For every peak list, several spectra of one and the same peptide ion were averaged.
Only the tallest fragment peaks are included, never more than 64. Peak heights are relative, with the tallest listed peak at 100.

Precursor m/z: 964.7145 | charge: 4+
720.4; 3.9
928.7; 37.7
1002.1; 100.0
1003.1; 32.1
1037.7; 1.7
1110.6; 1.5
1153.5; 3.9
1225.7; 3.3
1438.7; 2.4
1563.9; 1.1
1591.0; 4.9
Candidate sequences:
1. [iTRAQ4plex]-EYEATLEEC[Carbamidomethyl]C[Carbamidomethyl]AK[iTRAQ4plex]DDPHAC[Carbamidomethyl]YSTVFDK[iTRAQ4plex]LK[iTRAQ4plex] - weak
Assignments:
720.4; 3.9 b(5)-H2O
928.7; 37.7 unknown
1002.1; 100.0 b(14)(2+)
1003.1; 32.1 unknown
1037.7; 1.7 y(6)
1110.6; 1.5 unknown
1153.5; 3.9 unknown
1225.7; 3.3 y(8)
1438.7; 2.4 y(20)(2+)
1563.9; 1.1 unknown
1591.0; 4.9 b(24)(2+)

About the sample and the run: Species: Arabidopsis thaliana. Peptide fragmentation: CID. The fragment scans are low resolution (about ±0.5 m/z).